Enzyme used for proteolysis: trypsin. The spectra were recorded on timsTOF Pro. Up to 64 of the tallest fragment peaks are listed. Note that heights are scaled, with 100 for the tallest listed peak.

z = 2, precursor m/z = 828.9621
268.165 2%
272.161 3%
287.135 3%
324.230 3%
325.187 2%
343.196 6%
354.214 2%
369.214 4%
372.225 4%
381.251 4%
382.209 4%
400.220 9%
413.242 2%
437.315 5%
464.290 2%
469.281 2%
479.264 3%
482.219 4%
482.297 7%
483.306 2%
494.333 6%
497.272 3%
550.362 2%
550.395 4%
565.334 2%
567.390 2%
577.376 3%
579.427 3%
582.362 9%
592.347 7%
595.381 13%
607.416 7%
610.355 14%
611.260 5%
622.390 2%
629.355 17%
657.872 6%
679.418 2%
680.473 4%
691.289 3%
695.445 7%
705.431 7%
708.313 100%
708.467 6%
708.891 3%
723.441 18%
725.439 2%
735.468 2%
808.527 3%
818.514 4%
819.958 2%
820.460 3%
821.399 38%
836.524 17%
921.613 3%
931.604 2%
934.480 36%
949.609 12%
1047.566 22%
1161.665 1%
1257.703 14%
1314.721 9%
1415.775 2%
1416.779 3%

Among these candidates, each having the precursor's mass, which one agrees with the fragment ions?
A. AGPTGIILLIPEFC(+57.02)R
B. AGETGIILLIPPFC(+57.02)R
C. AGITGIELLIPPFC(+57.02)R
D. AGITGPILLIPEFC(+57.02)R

D, which is AGITGPILLIPEFC(+57.02)R. Matched fragment ions of the b and y series: 11 for A, 1 for B, 8 for C and 18 for D.

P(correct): 99%
Assignments:
268.165	internal GPI
272.161	internal GIT
324.230	internal PIL
325.187	b4-H2O
343.196	b4
369.214	internal ITGP
372.225	a5
381.251	internal GPIL
382.209	b5-H2O
400.220	b5
437.315	internal PILL
469.281	a6
479.264	b6-H2O
482.219	y3
497.272	b6
550.395	internal PILLI
582.362	a7
592.347	b7-H2O
610.355	b7
611.260	y4
629.355	y10++
657.872	y11++
691.289	y5-NH3
695.445	a8
705.431	b8-H2O
708.313	y5
723.441	b8
808.527	a9
818.514	b9-H2O
819.958	precursor-H2O++
820.460	precursor-H2O++ 13C
821.399	y6
836.524	b9
921.613	a10
931.604	b10-H2O
934.480	y7
949.609	b10
1047.566	y8
1257.703	y10
1314.721	y11
1415.775	y12
1416.779	y12 13C